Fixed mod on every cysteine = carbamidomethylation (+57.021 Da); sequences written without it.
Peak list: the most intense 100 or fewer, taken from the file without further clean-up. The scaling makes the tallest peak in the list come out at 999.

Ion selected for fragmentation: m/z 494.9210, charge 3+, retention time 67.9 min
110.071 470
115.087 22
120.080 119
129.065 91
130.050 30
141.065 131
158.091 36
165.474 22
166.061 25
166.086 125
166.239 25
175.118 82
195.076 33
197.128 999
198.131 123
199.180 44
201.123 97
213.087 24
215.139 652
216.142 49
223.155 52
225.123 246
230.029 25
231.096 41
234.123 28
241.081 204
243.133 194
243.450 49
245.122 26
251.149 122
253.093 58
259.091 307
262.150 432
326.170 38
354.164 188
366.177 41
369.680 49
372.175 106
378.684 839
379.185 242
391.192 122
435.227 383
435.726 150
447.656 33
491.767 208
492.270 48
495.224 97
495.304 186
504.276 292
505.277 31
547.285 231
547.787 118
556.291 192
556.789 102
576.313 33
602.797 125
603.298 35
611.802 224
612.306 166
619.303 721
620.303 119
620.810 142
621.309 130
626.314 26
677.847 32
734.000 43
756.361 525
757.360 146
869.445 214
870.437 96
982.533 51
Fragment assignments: 175.118 is y1 +R | 262.150 is y2 +S | 391.192 is y3 +E | 504.276 is y4 +L | 619.303 is y5 +D | 756.361 is y6 +H | 378.684 is y6(2+) | 869.445 is y7 +L | 435.227 is y7(2+) | 982.533 is y8 +I | 491.767 is y8(2+) | 556.291 is y9(2+) +E | 620.810 is y10(2+) +E | 243.133 is b2 +EL | 372.175 is b3 +E | 158.091 is y1-17 | 245.122 is y2-17 | 369.680 is y6-18(2+) | 547.285 is y9-18(2+) | 611.802 is y10-18(2+) | 225.123 is b2-18 | 354.164 is b3-18 | 215.139 is a2 | 223.155 is internal LH-28 | 231.096 is internal EE-28 | 241.081 is internal EE-18 | 251.149 is internal LH | 253.093 is internal HD | 259.091 is internal EE | 366.177 is internal LHD | 110.071 is imm. H | 216.142 is a2 isotope | 379.185 is y6(2+) isotope | 435.726 is y7(2+) isotope | 492.270 is y8(2+) isotope | 505.277 is y4 isotope | 547.787 is y9-18(2+) isotope | 556.789 is y9(2+) isotope | 612.306 is y10-18(2+) isotope | 620.303 is y5 isotope | 621.309 is y10(2+) isotope | 757.360 is y6 isotope
Peptide call: ELEEILHDLESR - 0.99
Mods: none
Precursor mass error: +3.4 ppm
Share of listed intensity explained: 76%
Protein's organism: Homo sapiens
Measured neutral mass: 1481.741 Da
Residues the ladder does not order: E1-L2

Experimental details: Source species: Homo sapiens. Sample conditions: strain: HCA2-hTert; material: primary fibroblasts; genotype: ATG7 knockout; treatment: heavy SILAC labeling (13C6 Arg, 13C6 Lys); time: 6 days of labeling; medium: SILAC MEM with 15% dialyzed FBS; setting: confluent quiescent culture. Fragmentation technique: HCD.